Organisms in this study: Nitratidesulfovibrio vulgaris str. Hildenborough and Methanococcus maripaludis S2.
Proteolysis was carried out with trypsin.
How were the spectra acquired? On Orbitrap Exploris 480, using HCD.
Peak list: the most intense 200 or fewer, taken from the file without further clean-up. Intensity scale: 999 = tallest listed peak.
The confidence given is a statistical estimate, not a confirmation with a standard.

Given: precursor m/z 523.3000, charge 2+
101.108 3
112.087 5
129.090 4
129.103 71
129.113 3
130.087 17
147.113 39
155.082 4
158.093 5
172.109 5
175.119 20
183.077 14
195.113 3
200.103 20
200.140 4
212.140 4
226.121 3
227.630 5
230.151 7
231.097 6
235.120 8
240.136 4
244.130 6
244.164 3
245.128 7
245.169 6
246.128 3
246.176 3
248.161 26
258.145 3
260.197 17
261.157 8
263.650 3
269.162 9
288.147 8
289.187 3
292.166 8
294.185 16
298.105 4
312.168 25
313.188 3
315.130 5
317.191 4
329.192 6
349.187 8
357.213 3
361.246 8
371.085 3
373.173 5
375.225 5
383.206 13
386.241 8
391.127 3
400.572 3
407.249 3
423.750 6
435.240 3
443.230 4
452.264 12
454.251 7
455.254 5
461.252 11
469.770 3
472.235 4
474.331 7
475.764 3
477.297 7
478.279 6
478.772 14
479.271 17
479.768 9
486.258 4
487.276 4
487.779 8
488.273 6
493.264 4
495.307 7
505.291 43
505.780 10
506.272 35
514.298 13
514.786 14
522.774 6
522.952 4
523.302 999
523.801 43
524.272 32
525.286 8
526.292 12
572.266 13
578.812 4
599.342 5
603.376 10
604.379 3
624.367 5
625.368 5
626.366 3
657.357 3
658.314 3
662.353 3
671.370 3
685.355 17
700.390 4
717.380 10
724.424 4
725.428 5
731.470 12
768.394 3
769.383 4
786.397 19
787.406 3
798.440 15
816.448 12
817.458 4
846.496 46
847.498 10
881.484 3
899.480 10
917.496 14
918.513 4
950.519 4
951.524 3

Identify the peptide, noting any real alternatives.
AQDKEILTK, 99%

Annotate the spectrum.
101.108 [immonium K]; 129.103 [y(1)-H2O]; 130.087 [y(1)-NH3]; 147.113 [y(1)]; 172.109 [a(2)]; 183.077 [b(2)-NH3]; 200.103 [b(2)]; 230.151 [y(2)-H2O]; 248.161 [y(2)]; 298.105 [b(3)-NH3]; 315.130 [b(3)]; 361.246 [y(3)]; 373.173 [int. DKE]; 423.750 [y(7)²⁺]; 443.230 [b(4)]; 474.331 [y(4)]; 478.772 [y(8)-H2O²⁺]; 479.271 [y(8)-NH3²⁺]; 479.768 [y(8)-NH3²⁺ M+1]; 486.258 [int. DKEI]; 487.779 [y(8)²⁺]; 514.298 [precursor-H2O²⁺]; 514.786 [precursor-NH3²⁺]; 523.302 [precursor²⁺]; 523.801 [precursor²⁺ M+1]; 572.266 [b(5)]; 603.376 [y(5)]; 604.379 [y(5) M+1]; 657.357 [a(6)]; 685.355 [b(6)]; 731.470 [y(6)]; 798.440 [b(7)]; 846.496 [y(7)]; 847.498 [y(7) M+1]; 881.484 [b(8)-H2O]; 899.480 [b(8)]

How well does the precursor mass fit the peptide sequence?
The error is +3.7 ppm relative to the theoretical m/z of 523.2980.

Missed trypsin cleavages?
1 (after K4).

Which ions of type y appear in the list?
y1, y2, y3, y4, y5, y6, y7 and y8.